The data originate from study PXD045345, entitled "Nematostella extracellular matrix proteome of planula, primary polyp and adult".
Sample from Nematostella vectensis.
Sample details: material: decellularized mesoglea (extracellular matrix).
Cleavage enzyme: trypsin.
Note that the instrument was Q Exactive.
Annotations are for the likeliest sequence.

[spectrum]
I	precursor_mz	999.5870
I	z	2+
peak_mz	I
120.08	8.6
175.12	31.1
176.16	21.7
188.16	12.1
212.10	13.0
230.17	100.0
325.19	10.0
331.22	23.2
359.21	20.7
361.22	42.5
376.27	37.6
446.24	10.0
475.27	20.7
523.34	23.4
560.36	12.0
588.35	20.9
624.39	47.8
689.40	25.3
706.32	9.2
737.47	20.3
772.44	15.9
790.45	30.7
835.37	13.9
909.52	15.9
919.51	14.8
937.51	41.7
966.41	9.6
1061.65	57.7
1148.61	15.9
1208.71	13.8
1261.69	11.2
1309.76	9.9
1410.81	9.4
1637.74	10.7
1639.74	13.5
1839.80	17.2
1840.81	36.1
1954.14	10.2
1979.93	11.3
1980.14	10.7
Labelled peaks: 120.08 is immonium F; 212.10 is int PN; 230.17 is intact tag; 325.19 is int PNI; 331.22 is b1; 376.27 is y1; 475.27 is b3; 523.34 is y2; 560.36 is a4; 588.35 is b4; 624.39 is y3; 689.40 is b5; 737.47 is y4; 772.44 is b6-H2O; 790.45 is b6; 909.52 is a7; 919.51 is b7-H2O; 937.51 is b7; 1061.65 is y7; 1148.61 is b9; 1208.71 is y8; 1261.69 is b10; 1309.76 is y9; 1410.81 is y10
Assignment: [TMT6plex]-TGSLTTFPNIITFK[TMT6plex]
Chance of being right: 99%
Modified residues: a TMT 6/10/11-plex tag on the N-terminus and a TMT 6/10/11-plex tag on K14
Chemical formula: C88[13C]8H154N18[15N]2O25
Theoretical neutral mass: 1997.1603 Da
Mass error: -0.4 ppm
Matched intensity: 68%
Bond coverage: 11 of 13
Source protein: Sushi domain-containing protein (NEMVEDRAFT_v1g20002, A7SIF8)
Protein positions: 670-683
Protein's organism: Nematostella vectensis
Neutral mass: 1997.159 Da